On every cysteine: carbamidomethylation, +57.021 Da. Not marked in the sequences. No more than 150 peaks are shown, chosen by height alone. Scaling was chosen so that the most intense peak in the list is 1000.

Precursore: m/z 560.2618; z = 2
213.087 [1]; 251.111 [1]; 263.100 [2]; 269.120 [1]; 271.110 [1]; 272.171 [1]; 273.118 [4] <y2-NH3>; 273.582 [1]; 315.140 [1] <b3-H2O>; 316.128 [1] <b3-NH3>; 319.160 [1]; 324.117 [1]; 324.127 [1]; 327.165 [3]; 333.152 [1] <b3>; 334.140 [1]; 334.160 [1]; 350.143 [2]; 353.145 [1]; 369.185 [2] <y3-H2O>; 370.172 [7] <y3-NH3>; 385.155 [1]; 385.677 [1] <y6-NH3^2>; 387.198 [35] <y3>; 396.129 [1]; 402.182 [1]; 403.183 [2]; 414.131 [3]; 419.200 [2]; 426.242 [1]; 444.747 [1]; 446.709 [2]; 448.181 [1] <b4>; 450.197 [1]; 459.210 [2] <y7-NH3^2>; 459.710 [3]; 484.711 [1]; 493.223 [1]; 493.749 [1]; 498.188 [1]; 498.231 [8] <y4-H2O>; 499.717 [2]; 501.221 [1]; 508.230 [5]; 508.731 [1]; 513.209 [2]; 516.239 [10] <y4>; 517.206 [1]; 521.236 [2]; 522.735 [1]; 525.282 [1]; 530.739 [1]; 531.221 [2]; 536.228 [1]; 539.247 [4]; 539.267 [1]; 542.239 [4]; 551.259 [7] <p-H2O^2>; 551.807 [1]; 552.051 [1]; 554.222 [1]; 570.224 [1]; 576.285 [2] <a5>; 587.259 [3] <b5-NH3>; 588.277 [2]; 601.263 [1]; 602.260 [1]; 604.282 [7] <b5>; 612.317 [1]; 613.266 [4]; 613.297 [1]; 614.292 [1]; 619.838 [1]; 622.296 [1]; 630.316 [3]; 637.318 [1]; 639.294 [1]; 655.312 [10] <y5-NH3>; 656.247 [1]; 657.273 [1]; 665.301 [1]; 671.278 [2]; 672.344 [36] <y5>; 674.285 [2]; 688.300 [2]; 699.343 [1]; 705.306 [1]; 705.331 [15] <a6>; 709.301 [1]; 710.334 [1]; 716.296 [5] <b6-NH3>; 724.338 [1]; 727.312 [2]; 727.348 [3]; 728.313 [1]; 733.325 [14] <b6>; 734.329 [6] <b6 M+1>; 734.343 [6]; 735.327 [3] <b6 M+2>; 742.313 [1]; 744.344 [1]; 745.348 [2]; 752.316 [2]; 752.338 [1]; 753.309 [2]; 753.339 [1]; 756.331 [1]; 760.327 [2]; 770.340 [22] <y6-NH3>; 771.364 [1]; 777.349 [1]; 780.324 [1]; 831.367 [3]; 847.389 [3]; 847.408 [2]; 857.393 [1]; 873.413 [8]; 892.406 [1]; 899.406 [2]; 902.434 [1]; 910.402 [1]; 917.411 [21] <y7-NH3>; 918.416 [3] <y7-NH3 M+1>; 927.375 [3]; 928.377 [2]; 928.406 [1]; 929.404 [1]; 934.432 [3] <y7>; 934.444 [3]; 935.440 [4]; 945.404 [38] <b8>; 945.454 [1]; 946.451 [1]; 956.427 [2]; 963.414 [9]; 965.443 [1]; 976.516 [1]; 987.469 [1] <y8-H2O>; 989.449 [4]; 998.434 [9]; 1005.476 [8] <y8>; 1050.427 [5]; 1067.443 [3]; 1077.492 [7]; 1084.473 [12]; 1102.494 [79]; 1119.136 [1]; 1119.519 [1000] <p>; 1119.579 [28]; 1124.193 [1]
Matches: {"NAFDREPDR": 0.90}
Modifications: none; Formula: C46H70N16O17; Precursor mass error: -1.3 ppm; Bond coverage: 7 of 8; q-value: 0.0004; From protein: TonB-dependent outer membrane receptor ChvT (chvT, A0A0H3CCA6); Observed mass: 1118.509 Da; Peptide ends: one end was not made by the enzyme

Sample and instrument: Taxonomy: Caulobacter vibrioides NA1000. The sample: strain: NA1000; material: whole cells. Proteolytic enzyme: trypsin. Spectra from timsTOF Pro.